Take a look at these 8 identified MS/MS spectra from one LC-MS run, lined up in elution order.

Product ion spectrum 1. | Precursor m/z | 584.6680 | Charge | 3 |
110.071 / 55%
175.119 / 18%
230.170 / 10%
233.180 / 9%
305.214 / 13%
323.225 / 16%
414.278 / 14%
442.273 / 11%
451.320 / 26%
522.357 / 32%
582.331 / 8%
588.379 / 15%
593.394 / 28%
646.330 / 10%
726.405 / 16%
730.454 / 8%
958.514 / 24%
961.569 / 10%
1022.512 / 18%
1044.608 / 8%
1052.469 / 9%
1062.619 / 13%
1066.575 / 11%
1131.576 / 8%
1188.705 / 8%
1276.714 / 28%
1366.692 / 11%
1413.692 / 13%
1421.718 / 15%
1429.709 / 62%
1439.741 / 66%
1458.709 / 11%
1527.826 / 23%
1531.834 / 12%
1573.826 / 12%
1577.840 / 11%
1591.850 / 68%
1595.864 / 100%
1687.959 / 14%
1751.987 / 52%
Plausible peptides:
1) (+304.21)-C(+57.02)EK(+304.21)PFLGHR (strong, 90%)
Order not shown by the fragments: C1-K3, P4-H8
What each peak is: Imm-H (110.071), y1 (175.119), cleaved tag (305.214), y6 (726.405), prec (1751.987)

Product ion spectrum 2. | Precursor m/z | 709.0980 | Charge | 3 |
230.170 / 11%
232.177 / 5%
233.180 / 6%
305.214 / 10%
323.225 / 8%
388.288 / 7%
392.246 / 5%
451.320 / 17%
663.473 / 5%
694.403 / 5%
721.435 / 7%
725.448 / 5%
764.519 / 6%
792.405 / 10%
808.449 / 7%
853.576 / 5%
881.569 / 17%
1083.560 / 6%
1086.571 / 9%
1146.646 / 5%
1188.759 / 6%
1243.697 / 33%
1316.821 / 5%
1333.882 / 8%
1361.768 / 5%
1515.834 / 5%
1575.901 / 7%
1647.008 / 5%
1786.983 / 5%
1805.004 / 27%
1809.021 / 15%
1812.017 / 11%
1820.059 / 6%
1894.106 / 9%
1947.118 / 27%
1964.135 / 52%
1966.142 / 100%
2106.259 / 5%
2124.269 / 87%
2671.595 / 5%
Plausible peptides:
1) (+304.21)-SSPTDK(+304.21)HTLVK(+304.21) (strong, 90%)
Order not shown by the fragments: P3-D5, K6-H7
What each peak is: cleaved tag (305.214), b1 (392.246), y1 (451.320), y3 (663.473), y4 (764.519), b5 (792.405), y6 (1333.882), b7 (1361.768), b9 (1575.901), y9 (1647.008)

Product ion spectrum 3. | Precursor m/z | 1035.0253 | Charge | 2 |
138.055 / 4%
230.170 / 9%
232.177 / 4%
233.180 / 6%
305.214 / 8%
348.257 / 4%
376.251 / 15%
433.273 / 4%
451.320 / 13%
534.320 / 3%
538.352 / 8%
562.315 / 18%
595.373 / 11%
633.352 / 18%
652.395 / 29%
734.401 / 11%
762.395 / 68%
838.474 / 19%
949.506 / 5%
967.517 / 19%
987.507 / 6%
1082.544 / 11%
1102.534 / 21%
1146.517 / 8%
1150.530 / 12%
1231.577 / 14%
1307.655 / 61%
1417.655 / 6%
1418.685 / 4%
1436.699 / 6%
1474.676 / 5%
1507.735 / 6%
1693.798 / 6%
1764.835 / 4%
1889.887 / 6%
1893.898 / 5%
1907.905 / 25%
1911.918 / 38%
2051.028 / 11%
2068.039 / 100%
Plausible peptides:
1) (+304.21)-AGEAEPQDEWGGSK(+304.21) (very strong, 99%)
From protein: Neurabin-1 (Ppp1r9a, O35867)
Order not shown by the fragments: P6-Q7
What each peak is: cleaved tag (305.214), a1 (348.257), b1 (376.251), b2 (433.273), y1 (451.320), a3 (534.320), y2 (538.352), b3 (562.315), y3 (595.373), b4 (633.352), y4 (652.395), a5 (734.401), b5 (762.395), y5 (838.474), y6-18 (949.506), y6 (967.517), b7 (987.507), y7 (1082.544), b8 (1102.534), b9 (1231.577), y9 (1307.655), b10 (1417.655), y10-18 (1418.685), y10 (1436.699), b11 (1474.676), y11 (1507.735), y13 (1693.798)

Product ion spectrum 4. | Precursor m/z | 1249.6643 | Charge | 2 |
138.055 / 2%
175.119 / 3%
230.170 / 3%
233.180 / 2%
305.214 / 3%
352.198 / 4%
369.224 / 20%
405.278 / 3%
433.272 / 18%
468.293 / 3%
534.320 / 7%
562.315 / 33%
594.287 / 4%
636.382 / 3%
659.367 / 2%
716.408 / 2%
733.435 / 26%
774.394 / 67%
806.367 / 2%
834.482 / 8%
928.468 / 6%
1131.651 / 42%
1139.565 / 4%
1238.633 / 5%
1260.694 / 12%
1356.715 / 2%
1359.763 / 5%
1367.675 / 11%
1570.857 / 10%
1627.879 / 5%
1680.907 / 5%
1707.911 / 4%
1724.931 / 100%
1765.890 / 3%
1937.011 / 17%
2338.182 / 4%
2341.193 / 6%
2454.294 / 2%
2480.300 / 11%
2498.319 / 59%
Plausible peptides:
1) (+304.21)-QEPDPGPNVEPSITPPAVPPR (very strong, 99%)
Order not shown by the fragments: P7-N8, P11-I13, P16-A17
What each peak is: y1 (175.119), cleaved tag (305.214), y3-17 (352.198), y3 (369.224), a1 (405.278), b1 (433.272), y4 (468.293), a2 (534.320), b2 (562.315), internal PGPNVE (594.287), y6 (636.382), b3 (659.367), y7-17 (716.408), y7 (733.435), b4 (774.394), y8 (834.482), b6 (928.468), y11 (1131.651), b8 (1139.565), b9 (1238.633), y12 (1260.694), y13 (1359.763), b10 (1367.675), y15 (1570.857), y16 (1627.879), y17-17 (1707.911), y17 (1724.931), b14 (1765.890), y19 (1937.011), prec (2498.319)

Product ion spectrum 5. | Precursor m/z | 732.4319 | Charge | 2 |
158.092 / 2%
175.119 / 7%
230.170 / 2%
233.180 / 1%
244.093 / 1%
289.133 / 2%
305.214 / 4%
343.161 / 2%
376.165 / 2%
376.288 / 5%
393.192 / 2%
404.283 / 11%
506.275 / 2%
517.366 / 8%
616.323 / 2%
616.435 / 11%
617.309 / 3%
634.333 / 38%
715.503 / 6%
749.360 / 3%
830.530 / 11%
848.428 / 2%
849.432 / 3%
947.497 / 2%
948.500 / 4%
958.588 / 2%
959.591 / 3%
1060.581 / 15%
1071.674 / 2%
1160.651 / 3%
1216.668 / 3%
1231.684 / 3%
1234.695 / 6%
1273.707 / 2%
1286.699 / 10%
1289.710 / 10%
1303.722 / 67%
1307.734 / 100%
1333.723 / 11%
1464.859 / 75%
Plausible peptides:
1) (+304.21)-VLVVDQLSMR (very strong, 99%)
From protein: Syntaxin-binding protein 1 (Stxbp1, P61765)
Order not shown by the fragments: S8-M9
What each peak is: y1-17 (158.092), y1 (175.119), y2-17 (289.133), cleaved tag (305.214), internal VDQ (343.161), y3-17 (376.165), a1 (376.288), y3 (393.192), b1 (404.283), y4 (506.275), b2 (517.366), y5-18 (616.323), b3 (616.435), y5-17 (617.309), y5 (634.333), b4 (715.503), y6 (749.360), b5 (830.530), y7 (848.428), y8 (947.497), b6 (958.588), y9 (1060.581), b7 (1071.674)

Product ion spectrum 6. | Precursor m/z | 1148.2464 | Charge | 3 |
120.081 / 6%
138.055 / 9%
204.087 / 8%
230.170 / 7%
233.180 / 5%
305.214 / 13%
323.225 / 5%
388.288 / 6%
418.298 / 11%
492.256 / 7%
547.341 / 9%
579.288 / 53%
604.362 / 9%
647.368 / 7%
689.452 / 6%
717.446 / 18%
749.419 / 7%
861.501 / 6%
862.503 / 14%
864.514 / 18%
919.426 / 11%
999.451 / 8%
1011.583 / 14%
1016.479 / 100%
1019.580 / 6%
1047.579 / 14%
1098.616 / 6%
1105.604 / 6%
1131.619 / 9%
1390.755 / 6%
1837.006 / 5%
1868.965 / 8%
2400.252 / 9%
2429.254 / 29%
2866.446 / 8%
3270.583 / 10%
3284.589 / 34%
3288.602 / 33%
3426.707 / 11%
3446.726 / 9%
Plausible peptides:
1) (+304.21)-LEGIFFSC(+57.02)STEFNTGK(+304.21)PPQDSPYGR (strong, 90%)
Order not shown by the fragments: C8-K16, P18-D20, P22-R25
What each peak is: Imm-F (120.081), cleaved tag (305.214), b1 (418.298), y4 (492.256), b2 (547.341), y5 (579.288), b3 (604.362), a4 (689.452), b4 (717.446), b5 (864.514), y8 (919.426), y9-17 (999.451), b6 (1011.583), y9 (1016.479), b7 (1098.616)

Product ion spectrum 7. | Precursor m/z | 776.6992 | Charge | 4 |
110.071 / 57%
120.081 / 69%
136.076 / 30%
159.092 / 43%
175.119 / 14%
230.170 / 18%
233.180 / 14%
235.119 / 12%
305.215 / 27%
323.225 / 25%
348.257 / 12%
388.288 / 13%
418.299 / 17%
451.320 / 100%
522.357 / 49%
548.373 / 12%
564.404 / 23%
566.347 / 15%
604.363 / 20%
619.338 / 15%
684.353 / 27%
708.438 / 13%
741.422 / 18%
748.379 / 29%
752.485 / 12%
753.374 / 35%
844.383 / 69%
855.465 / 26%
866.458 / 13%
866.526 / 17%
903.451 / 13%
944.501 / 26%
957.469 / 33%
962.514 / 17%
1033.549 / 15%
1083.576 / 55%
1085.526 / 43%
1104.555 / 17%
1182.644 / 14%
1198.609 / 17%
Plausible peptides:
1) (+304.21)-EGQELTALLNAPHIQALLLAHDK(+304.21) (strong, 90%)
From protein: Protein PALS1 (Pals1, B4F7E7)
Order not shown by the fragments: E1-Q3, L5-T6, L8-H21
What each peak is: Imm-H (110.071), cleaved tag (305.215), y1 (451.320), y2 (566.347), b3 (619.338), b4 (748.379), b6-18 (944.501), b6 (962.514), b7 (1033.549)

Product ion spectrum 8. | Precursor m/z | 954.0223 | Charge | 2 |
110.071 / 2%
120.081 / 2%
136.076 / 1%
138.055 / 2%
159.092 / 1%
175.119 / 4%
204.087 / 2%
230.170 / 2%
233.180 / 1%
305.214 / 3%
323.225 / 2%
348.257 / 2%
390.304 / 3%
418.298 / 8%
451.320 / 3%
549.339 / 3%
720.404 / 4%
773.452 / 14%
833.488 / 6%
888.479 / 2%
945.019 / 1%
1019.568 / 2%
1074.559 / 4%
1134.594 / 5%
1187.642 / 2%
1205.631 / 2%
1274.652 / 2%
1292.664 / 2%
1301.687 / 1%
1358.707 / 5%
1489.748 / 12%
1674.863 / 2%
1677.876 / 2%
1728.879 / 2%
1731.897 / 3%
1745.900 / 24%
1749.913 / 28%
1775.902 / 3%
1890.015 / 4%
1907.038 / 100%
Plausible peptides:
1) (+304.21)-IMGNIWDASLVVER (very strong, 99%)
From protein: Nuclear pore complex protein Nup155 (Nup155, P37199)
Order not shown by the fragments: L10-E13
What each peak is: Imm-W (159.092), y1 (175.119), cleaved tag (305.214), a1 (390.304), b1 (418.298), b2 (549.339), b4 (720.404), y7 (773.452), b5 (833.488), y8 (888.479), prec-18^2 (945.019), b6 (1019.568), y9 (1074.559), b7 (1134.594), y10 (1187.642), b8 (1205.631), b9-18 (1274.652), b9 (1292.664), y11 (1301.687), y12 (1358.707), y13 (1489.748), prec (1907.038)

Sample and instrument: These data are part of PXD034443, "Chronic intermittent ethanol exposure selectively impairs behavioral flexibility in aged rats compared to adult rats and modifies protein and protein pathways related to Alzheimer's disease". The sample material stems from Rattus norvegicus. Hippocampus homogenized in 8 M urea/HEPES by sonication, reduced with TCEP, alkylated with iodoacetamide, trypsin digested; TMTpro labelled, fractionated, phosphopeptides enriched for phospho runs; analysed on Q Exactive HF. Conditions of this sample: material: hippocampus; time: aged (70 weeks old at start); tmt mix: ethanol gavage and water gavage rats; fraction: 11. Protease used: trypsin. These spectra were measured on Q Exactive HF.